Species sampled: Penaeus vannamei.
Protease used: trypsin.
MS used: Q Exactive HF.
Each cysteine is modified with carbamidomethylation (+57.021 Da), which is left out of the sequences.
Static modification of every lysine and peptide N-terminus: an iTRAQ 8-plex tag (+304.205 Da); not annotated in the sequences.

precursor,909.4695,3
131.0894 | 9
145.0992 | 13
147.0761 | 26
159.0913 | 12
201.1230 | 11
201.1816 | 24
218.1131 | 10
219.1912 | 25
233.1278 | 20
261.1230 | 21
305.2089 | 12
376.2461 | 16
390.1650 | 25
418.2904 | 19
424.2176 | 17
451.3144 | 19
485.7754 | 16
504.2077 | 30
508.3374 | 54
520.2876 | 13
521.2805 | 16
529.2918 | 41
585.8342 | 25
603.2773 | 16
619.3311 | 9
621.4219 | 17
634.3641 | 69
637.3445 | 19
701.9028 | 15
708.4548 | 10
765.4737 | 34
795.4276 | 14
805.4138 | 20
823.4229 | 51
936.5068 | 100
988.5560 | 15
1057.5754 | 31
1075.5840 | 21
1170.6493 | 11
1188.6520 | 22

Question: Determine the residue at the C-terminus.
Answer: Lysine [K].

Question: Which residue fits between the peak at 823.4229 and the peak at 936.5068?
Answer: Between the peaks lies a gap of 113.0839, matching leucine or isoleucine (L/I), for which the residue mass is 113.0841.

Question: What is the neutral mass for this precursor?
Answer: It comes to 2725.387 Da, via (m/z − 1.00728) × 3.

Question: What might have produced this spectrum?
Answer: ASSSWIPYENVEFM(+15.99)GSLGK
Match confidence: 0.99
Other contenders: none

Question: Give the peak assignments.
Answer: 159.0913 immonium W; 376.2461 b1; 390.1650 internal PYE; 451.3144 y1; 504.2077 internal PYEN; 508.3374 y2; 603.2773 internal PYENV; 619.3311 b4-H2O; 621.4219 y3; 637.3445 b4; 708.4548 y4; 765.4737 y5; 795.4276 a5; 805.4138 b5-H2O; 823.4229 b5; 936.5068 b6

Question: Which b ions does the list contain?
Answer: b1, b4, b5 and b6.

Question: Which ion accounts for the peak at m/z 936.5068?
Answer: That's b6 at m/z 936.5068, in other words the first 6 residues (ASSSWI), charge 1+.

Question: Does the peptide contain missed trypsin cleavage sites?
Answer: It has none.

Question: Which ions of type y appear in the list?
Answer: y1, y2, y3, y4 and y5.